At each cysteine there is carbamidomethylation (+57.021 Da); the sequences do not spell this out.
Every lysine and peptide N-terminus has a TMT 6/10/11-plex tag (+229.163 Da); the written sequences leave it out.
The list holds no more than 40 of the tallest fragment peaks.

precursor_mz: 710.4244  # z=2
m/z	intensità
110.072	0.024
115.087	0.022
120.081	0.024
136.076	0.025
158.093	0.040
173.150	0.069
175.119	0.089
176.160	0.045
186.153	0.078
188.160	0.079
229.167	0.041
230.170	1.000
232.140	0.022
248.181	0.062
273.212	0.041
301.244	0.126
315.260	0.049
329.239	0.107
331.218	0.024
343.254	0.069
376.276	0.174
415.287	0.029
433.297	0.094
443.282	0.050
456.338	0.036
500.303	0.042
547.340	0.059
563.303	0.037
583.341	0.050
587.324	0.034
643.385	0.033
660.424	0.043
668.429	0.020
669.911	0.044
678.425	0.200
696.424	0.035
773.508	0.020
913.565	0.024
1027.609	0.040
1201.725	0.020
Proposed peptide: VNGM[Oxidation]LLNGK
ID confidence: 99%
Modifications: oxidation on M4; Monoisotopic mass: 1418.8321 Da; Precursor error: +1.5 ppm; Share of listed intensity explained: 67%; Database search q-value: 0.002; Measured neutral mass: 1418.834 Da
Identified fragments: whole tag 230.170 | a1 301.244 | b1 329.239 | y1 376.276 | a2 415.287 | y2 433.297 | b2 443.282 | b3 500.303 | y3 547.340 | b4-CH4SO 583.341 | y4 660.424 | parent-CH4SO 2+ 678.425 | b5-CH4SO 696.424 | y5 773.508 | y7-CH4SO 913.565 | y8-CH4SO 1027.609

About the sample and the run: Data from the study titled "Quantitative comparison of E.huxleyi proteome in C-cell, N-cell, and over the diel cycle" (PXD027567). Sample from Emiliania huxleyi. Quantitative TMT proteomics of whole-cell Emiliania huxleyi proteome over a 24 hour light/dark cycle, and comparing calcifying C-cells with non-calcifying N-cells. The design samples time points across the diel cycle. Digestion was done with trypsin. Precursors were fragmented using HCD; instrument: Q Exactive HF.